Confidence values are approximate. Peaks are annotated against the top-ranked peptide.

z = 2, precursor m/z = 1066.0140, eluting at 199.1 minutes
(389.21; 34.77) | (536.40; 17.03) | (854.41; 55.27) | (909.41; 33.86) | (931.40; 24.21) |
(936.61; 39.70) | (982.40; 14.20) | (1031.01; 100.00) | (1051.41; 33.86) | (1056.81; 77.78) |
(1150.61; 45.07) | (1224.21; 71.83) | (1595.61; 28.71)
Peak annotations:
ion	m/z
y3	389.21
y4	536.40
y8	936.61
y9	1051.41
precursor-H2O++	1056.81
y10	1150.61
b16	1595.61
Top hit: DNPGGLLNEAVDVSDVFLEK - fairly confident, 90%
Mods: none | Precursor mass error: -16.2 ppm | Explained intensity: 48% | Cleavages seen: 5 of 19 | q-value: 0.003 | Source protein: Carboxyl-terminal protease (dsmv_1731, S7V5R4) | Position in protein: 239-258 | Measured neutral mass: 2130.013 Da | Stretches of unproven order: D1-A10, V13-V16, L18-K20

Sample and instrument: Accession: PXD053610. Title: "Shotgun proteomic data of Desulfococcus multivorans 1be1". Species sampled: Desulfococcus multivorans DSM 2059. Proteogenomic study of how Desulfobacteraceae sulfate-reducing bacteria achieve nutritional versatility. Desulfococcus multivorans 1be1 was grown on many single substrates (17 conditions), and whole-cell soluble proteomes from three biological replicates per substrate were profiled by shotgun LC-MS/MS to find substrate-specific and constitutive proteins. Recorded for this sample: strain: 1be1 (DSM 2059); material: cells; extract: whole-cell lysate, tryptic digest (soluble proteins, shotgun). The digest was prepared with trypsin. The experiment used Bruker Daltonics amaZon series as its mass spectrometer. Fragments were measured at unit resolution, so match them within 0.5 m/z.